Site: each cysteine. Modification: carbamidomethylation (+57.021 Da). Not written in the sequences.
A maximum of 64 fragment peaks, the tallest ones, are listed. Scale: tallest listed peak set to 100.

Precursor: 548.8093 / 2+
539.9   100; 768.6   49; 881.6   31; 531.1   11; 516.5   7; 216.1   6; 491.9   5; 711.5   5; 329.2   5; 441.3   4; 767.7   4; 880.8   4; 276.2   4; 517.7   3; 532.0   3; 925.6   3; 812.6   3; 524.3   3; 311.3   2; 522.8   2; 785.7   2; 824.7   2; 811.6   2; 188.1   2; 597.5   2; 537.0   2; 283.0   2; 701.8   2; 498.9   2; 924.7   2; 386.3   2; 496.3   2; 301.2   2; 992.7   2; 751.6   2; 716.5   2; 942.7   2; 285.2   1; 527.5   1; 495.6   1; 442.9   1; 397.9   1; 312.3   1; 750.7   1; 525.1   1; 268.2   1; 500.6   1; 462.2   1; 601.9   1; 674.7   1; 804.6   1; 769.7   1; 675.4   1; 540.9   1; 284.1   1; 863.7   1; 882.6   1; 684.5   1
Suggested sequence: NTLGNTDIIK(+8)
Probability correct: 0.99
Lower-ranked matches: nothing close
Modifications: a heavy SILAC label on K10 | Formula: C40[13C]6H81N11[15N]2O17 | Error: +2.3 ppm | Cleavages seen: 5 of 9 | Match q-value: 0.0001 | Source protein: Trigger factor (tig, A6QHK9) | Location: 399-408 | Precursor neutral mass: 1095.604 Da | Order not fixed by the main ion series: T6-K10
Ions assigned: 539.9 (prec-H2O++); 768.6 (y7); 881.6 (y8); 216.1 (b2); 491.9 (y9++); 711.5 (y6); 329.2 (b3); 441.3 (y8++); 925.6 (b9-NH3); 812.6 (b8-NH3); 311.3 (b3-H2O); 597.5 (y5); 924.7 (b9-H2O); 769.7 (y7 13C); 882.6 (y8 13C)

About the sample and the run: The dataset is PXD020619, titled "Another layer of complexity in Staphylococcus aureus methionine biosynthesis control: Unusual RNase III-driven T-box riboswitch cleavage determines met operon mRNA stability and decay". The sample was obtained from Staphylococcus aureus subsp. aureus str. Newman. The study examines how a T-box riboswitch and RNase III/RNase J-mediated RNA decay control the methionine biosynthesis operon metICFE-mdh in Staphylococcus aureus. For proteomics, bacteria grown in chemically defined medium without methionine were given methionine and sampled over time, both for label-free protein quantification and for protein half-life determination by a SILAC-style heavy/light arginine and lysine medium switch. Proteins were digested with trypsin. The fragments were produced by CID. The fragment scans are low resolution (about ±0.5 m/z).